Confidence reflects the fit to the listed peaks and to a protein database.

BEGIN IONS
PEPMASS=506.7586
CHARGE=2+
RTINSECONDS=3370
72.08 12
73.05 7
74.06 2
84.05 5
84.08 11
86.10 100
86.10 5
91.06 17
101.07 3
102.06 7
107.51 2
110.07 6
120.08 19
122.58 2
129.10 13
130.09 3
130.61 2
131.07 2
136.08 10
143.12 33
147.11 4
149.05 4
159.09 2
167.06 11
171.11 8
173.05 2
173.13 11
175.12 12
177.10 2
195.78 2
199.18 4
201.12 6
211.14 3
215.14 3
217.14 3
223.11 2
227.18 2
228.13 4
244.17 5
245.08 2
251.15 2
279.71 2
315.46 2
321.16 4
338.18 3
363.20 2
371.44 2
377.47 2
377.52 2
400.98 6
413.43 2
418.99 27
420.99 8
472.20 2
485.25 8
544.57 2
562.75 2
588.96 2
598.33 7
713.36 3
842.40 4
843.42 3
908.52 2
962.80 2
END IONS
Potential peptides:
  GLEDIFYR (99%)
Chemical formula: C47H69N11O14
Mass error: +0.1 ppm
Cleavages seen: 6 of 7
From protein: Purple acid phosphatase (RRG08_025415, A0AAE1DBS7)
Location: 285-292
Protein's organism: Elysia crispata
Order not fixed by the main ion series: G1-L2
Identified fragments: 86.10 (immonium L/I) | 143.12 (a2+) | 120.08 (immonium F) | 175.12 (y1+) | 136.08 (immonium Y) | 171.11 (b2+) | 485.25 (y3+) | 102.06 (immonium E) | 598.33 (y4+) | 84.05 (immonium E-H2O) | 321.16 (y2-NH3+) | 842.40 (y6+) | 338.18 (y2+) | 713.36 (y5+) | 245.08 (int ED)

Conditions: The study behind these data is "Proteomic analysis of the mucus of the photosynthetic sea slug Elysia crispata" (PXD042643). Derived from Elysia crispata. The study characterises the protein composition of mucus secreted by the photosynthetic sea slug Elysia crispata. Mucus was collected from laboratory-reared adults as three pooled samples (seven animals each) to assess sampling reproducibility and annotate mucus protein functions. Mucus extracted in Tris/urea/SDS buffer, reduced, alkylated, acetone-precipitated; SDS-PAGE, in-gel trypsin digestion; nanoLC (EASY-Spray C18, 120 min gradient) on Q Exactive Orbitrap MS/MS. Experimental condition: material: mucus; time: adult. Proteolysis was carried out with trypsin. Note that the data were acquired on Q Exactive with HCD fragmentation.